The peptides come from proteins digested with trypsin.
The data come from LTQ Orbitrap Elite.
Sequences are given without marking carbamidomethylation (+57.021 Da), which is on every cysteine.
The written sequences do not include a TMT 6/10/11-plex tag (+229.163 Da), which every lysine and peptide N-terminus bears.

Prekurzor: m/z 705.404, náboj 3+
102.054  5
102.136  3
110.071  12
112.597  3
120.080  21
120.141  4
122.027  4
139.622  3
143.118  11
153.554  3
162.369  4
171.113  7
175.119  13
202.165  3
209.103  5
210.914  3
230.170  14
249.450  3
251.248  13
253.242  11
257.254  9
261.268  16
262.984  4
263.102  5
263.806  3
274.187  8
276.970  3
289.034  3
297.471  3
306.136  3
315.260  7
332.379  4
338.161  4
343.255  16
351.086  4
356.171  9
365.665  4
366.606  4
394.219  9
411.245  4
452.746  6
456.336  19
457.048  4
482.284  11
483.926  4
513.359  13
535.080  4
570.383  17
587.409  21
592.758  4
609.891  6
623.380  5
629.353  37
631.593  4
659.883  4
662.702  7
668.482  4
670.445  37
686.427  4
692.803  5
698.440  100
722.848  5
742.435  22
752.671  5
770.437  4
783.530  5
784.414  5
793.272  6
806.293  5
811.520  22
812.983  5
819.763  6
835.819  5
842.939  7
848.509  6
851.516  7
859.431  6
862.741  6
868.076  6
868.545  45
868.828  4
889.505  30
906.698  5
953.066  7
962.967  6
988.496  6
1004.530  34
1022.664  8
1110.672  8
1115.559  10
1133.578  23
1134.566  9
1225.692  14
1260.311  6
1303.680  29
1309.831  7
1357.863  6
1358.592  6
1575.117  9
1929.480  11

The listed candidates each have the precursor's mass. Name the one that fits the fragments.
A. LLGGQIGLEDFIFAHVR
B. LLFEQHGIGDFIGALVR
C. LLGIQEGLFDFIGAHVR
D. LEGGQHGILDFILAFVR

Result: A, LLGGQIGLEDFIFAHVR. A count of matched b and y ions gives 19 for A, 4 for B, 7 for C and 3 for D.

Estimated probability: 0.99
Explained peaks:
  102.05 imm(E)
  110.07 imm(H)
  120.08 imm(F)
  143.12 int LG-28
  171.11 int LG
  175.12 y1
  209.10 int AH
  230.17 whole tag
  263.10 int DF
  274.19 y2
  315.26 a1
  343.26 b1
  356.17 int FAH
  394.22 y3-17
  411.25 y3
  456.34 b2
  482.28 y4
  513.36 b3
  570.38 b4
  629.35 y5
  670.45 a5
  698.44 b5
  742.44 y6
  783.53 a6
  811.52 b6
  851.52 b7-17
  868.55 b7
  889.51 y7
  1004.53 y8
  1110.67 b9
  1115.56 y9-18
  1133.58 y9
  1225.69 b10
  1303.68 y11